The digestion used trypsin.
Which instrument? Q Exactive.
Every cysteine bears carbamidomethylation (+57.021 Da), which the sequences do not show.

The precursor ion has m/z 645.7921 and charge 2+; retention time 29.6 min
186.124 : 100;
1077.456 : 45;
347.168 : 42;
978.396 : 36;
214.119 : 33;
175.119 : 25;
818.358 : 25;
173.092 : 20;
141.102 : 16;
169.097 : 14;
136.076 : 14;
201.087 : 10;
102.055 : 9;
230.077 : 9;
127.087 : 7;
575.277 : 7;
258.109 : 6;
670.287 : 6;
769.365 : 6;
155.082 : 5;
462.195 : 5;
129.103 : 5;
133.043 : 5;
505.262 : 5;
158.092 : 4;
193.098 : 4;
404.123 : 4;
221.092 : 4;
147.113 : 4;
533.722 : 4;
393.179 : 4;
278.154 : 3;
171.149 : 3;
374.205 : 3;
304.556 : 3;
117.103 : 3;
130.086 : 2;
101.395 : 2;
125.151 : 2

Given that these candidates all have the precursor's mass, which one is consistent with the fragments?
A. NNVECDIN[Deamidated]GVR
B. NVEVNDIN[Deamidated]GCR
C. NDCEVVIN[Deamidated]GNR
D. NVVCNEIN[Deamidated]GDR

Selected: D, NVVCNEIN[Deamidated]GDR. b and y ions matched: 1 for A, 3 for B, 2 for C and 8 for D.

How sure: 0.99
Assigned peaks: {"175.119": "y1+", "347.168": "y3+", "462.195": "y4+", "575.277": "y5+", "818.358": "y7+", "978.396": "y8+", "1077.456": "y9+", "214.119": "b2+", "158.092": "y1-NH3+", "186.124": "a2+", "404.123": "internal CNE", "102.055": "Imm-E", "133.043": "Imm-C(cam)"}